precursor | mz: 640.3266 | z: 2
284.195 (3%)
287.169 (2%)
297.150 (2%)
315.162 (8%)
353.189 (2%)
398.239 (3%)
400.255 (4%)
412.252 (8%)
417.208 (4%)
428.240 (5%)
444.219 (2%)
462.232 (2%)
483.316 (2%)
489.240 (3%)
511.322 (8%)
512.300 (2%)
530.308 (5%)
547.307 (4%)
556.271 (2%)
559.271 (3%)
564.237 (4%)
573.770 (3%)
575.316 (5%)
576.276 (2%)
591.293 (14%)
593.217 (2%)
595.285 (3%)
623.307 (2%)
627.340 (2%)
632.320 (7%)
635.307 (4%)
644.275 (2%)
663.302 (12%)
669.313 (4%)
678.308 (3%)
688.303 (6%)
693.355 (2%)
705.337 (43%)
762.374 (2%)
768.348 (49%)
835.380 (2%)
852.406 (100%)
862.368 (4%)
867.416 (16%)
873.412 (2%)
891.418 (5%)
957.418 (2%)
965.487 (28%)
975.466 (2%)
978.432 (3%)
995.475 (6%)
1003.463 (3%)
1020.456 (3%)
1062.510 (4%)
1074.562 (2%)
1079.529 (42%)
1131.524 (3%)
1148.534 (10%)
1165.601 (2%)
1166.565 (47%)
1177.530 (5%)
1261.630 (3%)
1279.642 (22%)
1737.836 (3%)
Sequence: ISNLFNSDELK - 99%
Formula: C56H90N14O20; Monoisotopic mass: 1278.6456 Da; Precursor error: -5.4 ppm; Backbone bonds with an ion: 8 of 10; From protein: Importin N-terminal domain-containing protein (PDIGIT_LOCUS5063, A0A9W4XKM9); Protein's organism: Periconia digitata
What each peak is: 852.406 [y7] | 1166.565 [y10] | 705.337 [y6] | 1079.529 [y9] | 965.487 [y8] | 1279.642 [precursor] | 591.293 [y5] | 315.162 [b3] | 688.303 [y6-NH3] | 891.418 [b8] | 575.316 [b5] | 1062.510 [y9-NH3] | 489.240 [internal NLFN] | 1020.456 [b9] | 297.150 [b3-H2O] | 462.232 [internal SNLF] | 835.380 [y7-NH3] | 873.412 [b8-H2O] | 287.169 [a3]

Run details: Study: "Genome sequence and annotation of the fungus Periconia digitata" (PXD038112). The sample is from Periconia digitata. Experimental condition: strain: Y3 (CNCM I-4278); material: mycelium. Proteolysis: trypsin. Mass spectrometer used: timsTOF Pro.